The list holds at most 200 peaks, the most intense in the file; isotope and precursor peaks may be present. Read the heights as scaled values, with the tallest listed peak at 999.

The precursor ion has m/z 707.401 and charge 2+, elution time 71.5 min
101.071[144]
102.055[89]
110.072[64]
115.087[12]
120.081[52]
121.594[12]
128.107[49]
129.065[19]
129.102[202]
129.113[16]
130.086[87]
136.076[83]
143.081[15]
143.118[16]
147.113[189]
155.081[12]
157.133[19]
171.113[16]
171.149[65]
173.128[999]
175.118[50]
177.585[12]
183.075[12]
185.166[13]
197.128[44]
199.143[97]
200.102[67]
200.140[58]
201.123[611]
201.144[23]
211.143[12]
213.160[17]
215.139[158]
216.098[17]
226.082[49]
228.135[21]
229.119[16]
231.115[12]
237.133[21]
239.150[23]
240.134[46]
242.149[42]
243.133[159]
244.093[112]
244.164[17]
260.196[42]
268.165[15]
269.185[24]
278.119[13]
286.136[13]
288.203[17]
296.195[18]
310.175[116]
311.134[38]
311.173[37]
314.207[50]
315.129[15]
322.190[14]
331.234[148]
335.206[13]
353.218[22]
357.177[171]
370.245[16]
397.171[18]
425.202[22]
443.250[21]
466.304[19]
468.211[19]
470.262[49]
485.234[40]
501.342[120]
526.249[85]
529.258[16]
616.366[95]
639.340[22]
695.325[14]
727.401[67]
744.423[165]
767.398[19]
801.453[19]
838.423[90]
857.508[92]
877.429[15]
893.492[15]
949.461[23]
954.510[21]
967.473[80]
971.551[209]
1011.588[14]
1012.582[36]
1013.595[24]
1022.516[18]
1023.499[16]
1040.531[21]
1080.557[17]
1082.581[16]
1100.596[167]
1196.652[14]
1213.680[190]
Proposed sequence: TVLENIQDGIAIK (0.50); TVIENIQDGIAIK (0.50)
These differ only by I and L, which have the same mass.
Fragment annotation, assuming the first: 173.128: a2, 201.123: b2, 971.551: y9, 129.102: y1-H2O, 1213.680: y11, 147.113: y1, 357.177: internal-LEN, 1100.596: y10, 744.423: y7, 243.133: internal-LE, 215.139: internal-LE-CO, 331.234: y3, 101.071: Q immonium, 501.342: y5, 244.093: internal-EN, 616.366: y6, 857.508: y8, 102.055: E immonium, 130.086: y1-NH3, 727.401: y7-NH3, 200.140: internal-NI-CO, 314.207: b3, 470.262: internal-LENI, 226.082: internal-EN-H2O, 260.196: y2, 242.149: internal-IQ, 485.234: internal-ENIQ, 443.250: b4, 228.135: internal-NI, 296.195: b3-H2O, 216.098: internal-EN-CO, 213.160: internal-VL, 1082.581: y10-H2O, 143.118: internal-GI-CO, 171.113: internal-GI, 1196.652: y11-NH3, 185.166: internal-VL-CO

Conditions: Taxon: Microbacterium sp. Proteins were digested with trypsin. Measurements were performed with Q Exactive HF as the instrument.